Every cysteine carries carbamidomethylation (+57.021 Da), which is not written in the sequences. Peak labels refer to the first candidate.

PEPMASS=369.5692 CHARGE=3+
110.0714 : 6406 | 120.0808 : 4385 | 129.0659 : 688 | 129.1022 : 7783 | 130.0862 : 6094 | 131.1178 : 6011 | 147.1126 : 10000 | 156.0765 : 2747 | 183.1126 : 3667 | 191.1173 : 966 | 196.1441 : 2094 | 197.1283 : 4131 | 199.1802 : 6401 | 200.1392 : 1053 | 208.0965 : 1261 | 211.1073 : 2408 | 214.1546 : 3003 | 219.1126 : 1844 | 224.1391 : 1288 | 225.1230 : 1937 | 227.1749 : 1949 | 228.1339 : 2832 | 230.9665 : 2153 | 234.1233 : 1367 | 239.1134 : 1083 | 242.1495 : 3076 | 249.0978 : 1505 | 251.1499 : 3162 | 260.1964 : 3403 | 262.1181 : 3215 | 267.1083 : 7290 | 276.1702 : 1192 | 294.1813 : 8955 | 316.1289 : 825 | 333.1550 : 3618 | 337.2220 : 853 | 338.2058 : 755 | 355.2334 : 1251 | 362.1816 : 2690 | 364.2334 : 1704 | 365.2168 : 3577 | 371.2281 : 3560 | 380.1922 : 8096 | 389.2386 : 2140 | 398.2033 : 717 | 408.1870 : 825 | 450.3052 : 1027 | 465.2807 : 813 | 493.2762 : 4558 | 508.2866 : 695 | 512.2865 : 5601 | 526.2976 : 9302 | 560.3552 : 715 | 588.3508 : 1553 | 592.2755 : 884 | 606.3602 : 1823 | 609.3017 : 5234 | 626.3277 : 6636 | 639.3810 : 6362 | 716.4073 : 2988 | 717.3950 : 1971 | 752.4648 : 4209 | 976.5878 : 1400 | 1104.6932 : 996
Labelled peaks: y1 +K (147.1126); y2 +I (260.1964); y3 +E (389.2386); y4 +H (526.2976); y5 +I (639.3810); y6 +L (752.4648); b2 +LQ (242.1495); b3 +L (355.2334); y1-H2O (129.1022); y1-NH3 (130.0862); y3-H2O (371.2281); y4-H2O (508.2866); y8-NH3 (976.5878); b2-H2O (224.1391); b2-NH3 (225.1230); b3-H2O (337.2220); b3-NH3 (338.2058); b4-H2O (450.3052); a2 (214.1546); internal IHE-H2O (362.1816); internal LIH (364.2334); internal IHE (380.1922); internal LIHE (493.2762); immonium H (110.0714)
Peptide: LQLLIHEIK
Confidence: 98%
Elemental formula: C52H91N13O13
Monoisotopic mass: 1105.6859 Da
Bond coverage: 7 of 8
Precursor neutral mass: 1105.686 Da
Residues whose order the peaks leave open: L1-Q2

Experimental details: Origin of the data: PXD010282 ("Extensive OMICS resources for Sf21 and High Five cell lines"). The study covers Spodoptera frugiperda and Trichoplusia ni. Conditions of this sample: strain: Sf21; material: cells; extract: tryptic peptides, high pH reversed-phase prefractionated; method: MaxQuant Andromeda peak list, HCD FTMS. The proteins had been digested by trypsin. Peaks come from MaxQuant's processed lists, in which most multiply charged fragments are given as 1+.